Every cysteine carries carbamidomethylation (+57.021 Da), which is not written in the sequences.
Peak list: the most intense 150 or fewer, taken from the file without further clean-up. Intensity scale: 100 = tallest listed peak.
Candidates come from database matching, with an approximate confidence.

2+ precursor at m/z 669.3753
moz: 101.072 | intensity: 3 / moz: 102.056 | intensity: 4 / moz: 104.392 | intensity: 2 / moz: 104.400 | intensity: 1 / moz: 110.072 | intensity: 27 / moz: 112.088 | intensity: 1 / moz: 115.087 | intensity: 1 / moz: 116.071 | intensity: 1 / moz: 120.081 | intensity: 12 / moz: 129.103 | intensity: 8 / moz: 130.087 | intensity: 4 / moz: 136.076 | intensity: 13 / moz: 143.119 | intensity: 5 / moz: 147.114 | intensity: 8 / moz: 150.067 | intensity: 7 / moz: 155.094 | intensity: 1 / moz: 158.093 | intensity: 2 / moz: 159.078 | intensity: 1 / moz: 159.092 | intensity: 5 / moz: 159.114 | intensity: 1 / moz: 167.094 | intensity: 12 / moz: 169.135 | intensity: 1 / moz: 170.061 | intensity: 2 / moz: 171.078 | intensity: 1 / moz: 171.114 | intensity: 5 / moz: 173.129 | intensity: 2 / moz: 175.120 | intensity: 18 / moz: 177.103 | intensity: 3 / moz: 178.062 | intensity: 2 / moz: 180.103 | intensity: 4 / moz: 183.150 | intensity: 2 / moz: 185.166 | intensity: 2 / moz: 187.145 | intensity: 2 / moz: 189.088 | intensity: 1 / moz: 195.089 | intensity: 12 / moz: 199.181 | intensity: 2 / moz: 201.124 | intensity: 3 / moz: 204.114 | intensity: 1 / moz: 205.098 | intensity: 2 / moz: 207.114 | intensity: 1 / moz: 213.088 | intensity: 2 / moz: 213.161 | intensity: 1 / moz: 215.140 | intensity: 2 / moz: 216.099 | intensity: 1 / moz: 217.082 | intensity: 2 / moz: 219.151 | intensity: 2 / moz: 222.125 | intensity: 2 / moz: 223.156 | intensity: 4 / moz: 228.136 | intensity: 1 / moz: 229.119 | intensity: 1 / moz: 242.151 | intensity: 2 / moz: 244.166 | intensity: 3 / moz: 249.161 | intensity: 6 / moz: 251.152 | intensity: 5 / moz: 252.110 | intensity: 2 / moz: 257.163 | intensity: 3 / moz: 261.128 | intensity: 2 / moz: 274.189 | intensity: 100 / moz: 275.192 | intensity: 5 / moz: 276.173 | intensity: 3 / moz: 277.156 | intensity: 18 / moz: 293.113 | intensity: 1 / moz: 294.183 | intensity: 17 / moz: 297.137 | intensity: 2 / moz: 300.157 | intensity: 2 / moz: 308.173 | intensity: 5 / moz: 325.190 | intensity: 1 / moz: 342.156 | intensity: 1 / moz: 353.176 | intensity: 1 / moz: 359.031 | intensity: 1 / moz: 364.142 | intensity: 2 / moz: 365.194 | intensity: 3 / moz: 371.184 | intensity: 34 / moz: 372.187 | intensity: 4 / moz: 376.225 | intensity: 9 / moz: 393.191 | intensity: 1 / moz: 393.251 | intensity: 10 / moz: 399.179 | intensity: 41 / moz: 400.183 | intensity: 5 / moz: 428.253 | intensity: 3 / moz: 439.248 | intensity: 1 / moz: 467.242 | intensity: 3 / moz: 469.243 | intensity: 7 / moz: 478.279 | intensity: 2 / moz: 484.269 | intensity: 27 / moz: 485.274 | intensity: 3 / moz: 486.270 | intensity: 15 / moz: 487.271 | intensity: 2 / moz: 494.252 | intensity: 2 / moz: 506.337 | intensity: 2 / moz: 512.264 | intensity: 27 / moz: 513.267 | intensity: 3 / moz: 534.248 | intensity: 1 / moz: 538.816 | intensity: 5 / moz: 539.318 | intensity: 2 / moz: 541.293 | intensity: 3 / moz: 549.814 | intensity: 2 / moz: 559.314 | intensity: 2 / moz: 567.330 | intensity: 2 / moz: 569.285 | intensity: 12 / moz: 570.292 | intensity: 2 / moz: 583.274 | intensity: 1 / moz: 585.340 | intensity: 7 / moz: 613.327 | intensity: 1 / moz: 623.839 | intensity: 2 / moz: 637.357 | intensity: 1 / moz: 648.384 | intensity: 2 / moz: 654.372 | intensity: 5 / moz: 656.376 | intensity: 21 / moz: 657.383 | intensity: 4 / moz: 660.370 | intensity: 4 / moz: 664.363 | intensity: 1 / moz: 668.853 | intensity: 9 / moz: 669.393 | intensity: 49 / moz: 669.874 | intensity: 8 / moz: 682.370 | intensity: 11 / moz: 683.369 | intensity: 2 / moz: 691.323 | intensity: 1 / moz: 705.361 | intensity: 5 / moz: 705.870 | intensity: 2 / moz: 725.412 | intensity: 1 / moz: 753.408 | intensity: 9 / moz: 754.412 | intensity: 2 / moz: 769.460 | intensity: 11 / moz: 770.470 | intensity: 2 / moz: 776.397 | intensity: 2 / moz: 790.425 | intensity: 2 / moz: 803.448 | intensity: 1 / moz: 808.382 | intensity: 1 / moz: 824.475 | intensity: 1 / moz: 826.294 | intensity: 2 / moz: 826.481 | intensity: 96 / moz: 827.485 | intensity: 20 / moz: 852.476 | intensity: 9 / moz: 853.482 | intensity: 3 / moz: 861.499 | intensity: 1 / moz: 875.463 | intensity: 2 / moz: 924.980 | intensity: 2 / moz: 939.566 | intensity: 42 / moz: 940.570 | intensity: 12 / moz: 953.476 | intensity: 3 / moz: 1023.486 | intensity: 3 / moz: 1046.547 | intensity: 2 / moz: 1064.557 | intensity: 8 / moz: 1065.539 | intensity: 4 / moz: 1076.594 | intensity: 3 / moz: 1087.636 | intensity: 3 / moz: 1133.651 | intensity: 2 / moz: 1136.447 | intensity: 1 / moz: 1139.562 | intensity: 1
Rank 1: GFGHIGIAVPDVR (0.99)
Formula: C61H96N18O16 | Backbone bonds with an ion: 10 of 12 | Source protein: Lactoylglutathione lyase (GLO1, A0A9L0SIU8) | Residues: 132-144 | Measured neutral mass: 1336.736 Da | Stretches of unproven order: G1-F2, P10-D11
Explained peaks: y1 +R = 175.120, y2 +V = 274.189, y4 +PD = 486.270, y5 +V = 585.340, y6 +A = 656.376, y7 +I = 769.460, y8 +G = 826.481, y9 +I = 939.566, y10²⁺ +H = 538.816, y11 +G = 1133.651, y11²⁺ = 567.330, b2 +GF = 205.098, b4 +GH = 399.179, b5 +I = 512.264, b6 +G = 569.285, b7 +I = 682.370, b8 +A = 753.408, b9 +V = 852.476, b11 +PD = 1064.557, y1-NH3 = 158.093, y2-NH3 = 257.163, y4-NH3 = 469.243, y7-H2O²⁺ = 376.225, b5-H2O = 494.252, b7-H2O = 664.363, b11-H2O = 1046.547, a2 = 177.103, a4 = 371.184, a5 = 484.269, a6 = 541.293, a7 = 654.372, a8 = 725.412, parent-H2O²⁺ = 660.370, int. IG-CO = 143.119, int. GH-CO = 167.094, int. IG = 171.114, int. GH = 195.089, int. PD = 213.088, int. HI-CO = 223.156, int. GIA = 242.151, int. HI = 251.152, int. GHI = 308.173, int. FGH = 342.156, int. GHIG = 365.194, Imm-H = 110.072, Imm-R-NH3 = 112.088, Imm-F = 120.081, y2 isotope = 275.192, a4 isotope = 372.187, b4 isotope = 400.183, a5 isotope = 485.274, y4 isotope = 487.271, b5 isotope = 513.267, y10²⁺ isotope = 539.318, b6 isotope = 570.292, y6 isotope = 657.383, b7 isotope = 683.369, b8 isotope = 754.412, y8 isotope = 827.485, b9 isotope = 853.482, y9 isotope = 940.570

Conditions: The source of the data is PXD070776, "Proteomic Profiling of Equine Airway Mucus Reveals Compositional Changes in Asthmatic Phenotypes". The sample under study is from Equus caballus. The study asks how the protein composition of airway mucus changes in equine asthma. Mucus was isolated from bronchoalveolar lavage fluid of healthy horses and of horses with mild to moderate or severe asthma, mostly in technical triplicate, and quantified by label-free proteomics. Experimental condition: material: airway mucus from bronchoalveolar lavage fluid; extract: Alcian Blue precipitated mucus pellet, FASP tryptic digest. Proteolysis was carried out with trypsin. Tandem mass spectra were obtained on Q Exactive HF by means of HCD fragmentation.